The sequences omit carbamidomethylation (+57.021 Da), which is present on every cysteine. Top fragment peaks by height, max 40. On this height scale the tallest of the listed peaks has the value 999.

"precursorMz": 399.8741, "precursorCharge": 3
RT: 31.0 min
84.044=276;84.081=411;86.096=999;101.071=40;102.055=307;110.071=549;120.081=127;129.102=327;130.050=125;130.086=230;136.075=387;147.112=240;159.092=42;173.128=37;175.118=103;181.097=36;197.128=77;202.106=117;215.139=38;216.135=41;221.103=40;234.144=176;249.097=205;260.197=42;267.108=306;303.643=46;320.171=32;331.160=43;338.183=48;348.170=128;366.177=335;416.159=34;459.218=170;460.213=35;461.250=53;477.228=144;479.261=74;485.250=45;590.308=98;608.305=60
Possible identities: {"EHVLELENSK": "very strong"}
PTMs: none
Elemental formula: C51H84N14O19
Theoretical neutral mass: 1196.6037 Da
Precursor mass error: -2.7 ppm
Bonds covered: 7 of 9
From protein: A-kinase anchor protein 1, mitochondrial (AKAP1, Q92667)
Residues: 223-232
Protein's organism: Homo sapiens
Precursor neutral mass: 1196.600 Da
Order not fixed by the main ion series: E1-H2, E7-N8
Peaks accounted for:
84.044,imm. E-H2O
84.081,imm. K-NH3
86.096,imm. L/I
102.055,a1
110.071,imm. H
129.102,y1-H2O
130.086,y1-NH3
147.112,y1
216.135,y2-H2O
234.144,y2
249.097,b2-H2O
267.108,b2
331.160,y3-NH3
338.183,a3
366.177,b3
459.218,y4-H2O
461.250,b4-H2O
477.228,y4
479.261,b4
590.308,y5
608.305,b5

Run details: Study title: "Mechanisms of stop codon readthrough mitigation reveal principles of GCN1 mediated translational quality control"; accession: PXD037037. Organisms in this study: Caenorhabditis elegans and Homo sapiens. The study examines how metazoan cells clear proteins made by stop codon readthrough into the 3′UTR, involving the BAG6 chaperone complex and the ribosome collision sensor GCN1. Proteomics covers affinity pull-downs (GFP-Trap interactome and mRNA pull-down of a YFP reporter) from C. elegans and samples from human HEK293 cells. Digest: trypsin. Precursors were fragmented using HCD; instrument: Q Exactive HF.